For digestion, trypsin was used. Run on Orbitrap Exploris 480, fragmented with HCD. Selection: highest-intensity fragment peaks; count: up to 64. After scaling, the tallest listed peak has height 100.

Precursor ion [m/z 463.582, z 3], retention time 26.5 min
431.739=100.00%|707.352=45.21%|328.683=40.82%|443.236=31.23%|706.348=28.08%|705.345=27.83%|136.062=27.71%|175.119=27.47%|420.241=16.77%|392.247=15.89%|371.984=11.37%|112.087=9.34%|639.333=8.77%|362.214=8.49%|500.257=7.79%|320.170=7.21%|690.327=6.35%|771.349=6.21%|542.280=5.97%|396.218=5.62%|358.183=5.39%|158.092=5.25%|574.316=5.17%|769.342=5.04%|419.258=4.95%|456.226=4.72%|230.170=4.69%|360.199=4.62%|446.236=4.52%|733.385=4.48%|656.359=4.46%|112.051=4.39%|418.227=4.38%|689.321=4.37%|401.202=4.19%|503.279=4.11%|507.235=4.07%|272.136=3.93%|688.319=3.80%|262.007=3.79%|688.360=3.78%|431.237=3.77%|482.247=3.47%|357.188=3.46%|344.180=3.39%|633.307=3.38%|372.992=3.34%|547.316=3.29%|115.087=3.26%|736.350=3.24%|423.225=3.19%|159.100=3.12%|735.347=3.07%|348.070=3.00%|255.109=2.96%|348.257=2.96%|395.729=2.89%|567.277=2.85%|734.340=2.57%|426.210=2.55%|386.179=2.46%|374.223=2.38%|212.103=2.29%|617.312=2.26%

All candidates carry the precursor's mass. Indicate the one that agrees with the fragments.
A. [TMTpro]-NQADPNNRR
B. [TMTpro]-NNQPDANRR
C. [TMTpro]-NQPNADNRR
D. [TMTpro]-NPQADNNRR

A
Matched b and y ions: 6 for A, 2 for B, 3 for C and 2 for D.

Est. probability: 95%
Fragment matches: 328.683 is y5^2, 175.119 is y1, 112.087 is R-NH3 immonium, 639.333 is y5-NH3, 320.170 is y5-NH3^2, 542.280 is y4-NH3, 158.092 is y1-NH3, 419.258 is b1, 733.385 is b4, 656.359 is y5, 547.316 is b2